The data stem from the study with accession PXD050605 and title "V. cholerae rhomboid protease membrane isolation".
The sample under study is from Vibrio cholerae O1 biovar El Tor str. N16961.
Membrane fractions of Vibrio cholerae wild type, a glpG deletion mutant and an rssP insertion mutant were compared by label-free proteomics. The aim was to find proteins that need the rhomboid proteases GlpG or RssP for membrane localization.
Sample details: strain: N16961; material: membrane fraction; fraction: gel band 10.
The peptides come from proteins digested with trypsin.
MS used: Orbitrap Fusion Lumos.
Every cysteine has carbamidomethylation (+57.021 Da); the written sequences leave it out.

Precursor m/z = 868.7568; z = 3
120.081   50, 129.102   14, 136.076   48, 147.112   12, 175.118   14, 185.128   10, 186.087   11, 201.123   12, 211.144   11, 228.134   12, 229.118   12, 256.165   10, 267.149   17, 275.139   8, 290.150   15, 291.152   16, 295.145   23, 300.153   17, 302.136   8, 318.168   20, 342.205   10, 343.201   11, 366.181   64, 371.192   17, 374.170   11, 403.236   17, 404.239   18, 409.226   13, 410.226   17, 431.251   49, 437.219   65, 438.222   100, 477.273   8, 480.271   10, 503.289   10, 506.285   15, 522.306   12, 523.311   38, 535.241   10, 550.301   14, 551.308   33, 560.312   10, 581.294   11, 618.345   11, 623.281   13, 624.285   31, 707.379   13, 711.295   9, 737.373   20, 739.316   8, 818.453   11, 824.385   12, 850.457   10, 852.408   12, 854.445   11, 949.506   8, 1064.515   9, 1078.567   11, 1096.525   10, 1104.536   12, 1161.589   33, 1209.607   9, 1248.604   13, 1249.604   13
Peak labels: 120.08: imm F; 129.10: y1-H2O; 136.08: imm Y; 147.11: y1; 302.14: b3; 581.29: y11²⁺; 618.35: y6; 818.45: y8; 949.51: y9; 1064.52: y10; 1161.59: y11; 1248.60: y12; 1249.60: y12+i
Sequence: VSDYMTLQAVTFSPDMSLSAALEK, 90%
Mods: none
Calculated monoisotopic mass: 2603.2499 Da
Error: -0.5 ppm
Backbone bonds with an ion: 8 of 23
From protein: Inosine monophosphate dehydrogenase-related protein (VC_1031, Q9KT74)
Taxon: Vibrio cholerae
Residues whose order the peaks leave open: V1-D3, Y4-F12, S17-L18, S19-E23